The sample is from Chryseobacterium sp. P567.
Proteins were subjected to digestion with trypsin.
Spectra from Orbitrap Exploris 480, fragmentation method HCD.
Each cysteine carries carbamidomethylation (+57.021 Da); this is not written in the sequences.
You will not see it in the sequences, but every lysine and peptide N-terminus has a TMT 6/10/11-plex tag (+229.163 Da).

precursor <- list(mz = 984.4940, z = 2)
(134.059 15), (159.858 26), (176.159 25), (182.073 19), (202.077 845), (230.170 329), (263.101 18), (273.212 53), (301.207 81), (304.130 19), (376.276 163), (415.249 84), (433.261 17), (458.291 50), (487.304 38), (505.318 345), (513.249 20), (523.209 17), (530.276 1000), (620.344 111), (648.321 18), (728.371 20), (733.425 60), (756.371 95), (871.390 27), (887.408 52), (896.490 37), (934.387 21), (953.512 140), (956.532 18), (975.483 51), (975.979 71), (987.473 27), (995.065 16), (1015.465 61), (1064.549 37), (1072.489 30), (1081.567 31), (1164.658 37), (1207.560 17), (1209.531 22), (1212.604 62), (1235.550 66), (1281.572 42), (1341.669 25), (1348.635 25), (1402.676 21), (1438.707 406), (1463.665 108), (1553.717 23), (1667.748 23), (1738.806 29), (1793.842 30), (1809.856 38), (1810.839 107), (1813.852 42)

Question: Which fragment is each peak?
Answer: 376.276 = y1; 505.318 = y2; 620.344 = y3; 733.425 = y4; 896.490 = y5; 953.512 = y6; 1081.567 = y7; 1212.604 = y8; 1438.707 = y10; 1553.717 = y11; 301.207 = b1; 415.249 = b2; 530.276 = b3; 756.371 = b5; 887.408 = b6; 1015.465 = b7; 1072.489 = b8; 1235.550 = b9; 1348.635 = b10; 1463.665 = b11; 487.304 = y2-H2O; 1064.549 = y7-NH3; 513.249 = b3-NH3; 273.212 = a1; 728.371 = a5; 987.473 = a7; 1207.560 = a9; 975.483 = p-H2O^2; 975.979 = p-NH3^2; 230.170 = whole tag

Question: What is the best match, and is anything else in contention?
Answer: {"ANDPEMQGYIN(+0.98)EK": "99%"}

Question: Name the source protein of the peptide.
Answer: Gliding motility lipoprotein GldJ (gldJ, A0AAD0YV76, Chryseobacterium indologenes), residues 219 to 231.

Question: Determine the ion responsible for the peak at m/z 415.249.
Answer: The annotation at m/z 415.249 is b2, which stands for the first 2 residues (AN), charge 1+.